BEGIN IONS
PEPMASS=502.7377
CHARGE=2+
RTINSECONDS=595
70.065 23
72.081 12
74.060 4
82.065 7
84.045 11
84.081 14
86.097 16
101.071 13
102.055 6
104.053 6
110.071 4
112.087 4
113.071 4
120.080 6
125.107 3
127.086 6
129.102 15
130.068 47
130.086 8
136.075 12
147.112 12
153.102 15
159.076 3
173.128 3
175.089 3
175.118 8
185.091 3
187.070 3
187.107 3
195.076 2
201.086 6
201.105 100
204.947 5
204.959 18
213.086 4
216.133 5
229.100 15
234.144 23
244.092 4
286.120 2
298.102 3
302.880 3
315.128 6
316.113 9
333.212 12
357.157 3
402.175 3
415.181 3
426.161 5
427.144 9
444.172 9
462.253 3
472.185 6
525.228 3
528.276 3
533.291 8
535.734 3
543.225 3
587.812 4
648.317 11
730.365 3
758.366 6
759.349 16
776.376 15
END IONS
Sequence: [+26.0157]-AMQDAEVSK (fair)
Neutral mass: 1003.461 Da
Peak assignments: 70.065 is a1; 72.081 is imm V; 84.045 is imm E-H2O; 84.081 is imm K-NH3; 101.071 is imm Q; 102.055 is imm E; 104.053 is imm M; 129.102 is y1-H2O; 130.086 is y1-NH3; 147.112 is y1; 159.076 is int(DA-CO); 187.070 is int(DA); 187.107 is int(VS); 201.086 is int(AE); 201.105 is a2; 216.133 is y2-H2O; 229.100 is b2; 234.144 is y2; 244.092 is int(QD); 298.102 is int(DAE-H2O); 315.128 is int(QDA); 316.113 is int(DAE); 333.212 is y3; 357.157 is b3; 415.181 is int(DAEV); 444.172 is int(QDAE); 462.253 is y4; 472.185 is b4; 533.291 is y5; 543.225 is b5; 648.317 is y6; 758.366 is y7-H2O; 759.349 is y7-NH3; 776.376 is y7

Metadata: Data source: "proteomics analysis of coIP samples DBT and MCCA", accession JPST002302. Species sampled: Mus musculus. Enzyme used for proteolysis: trypsin. The spectra come from Q Exactive, and fragmentation was by HCD.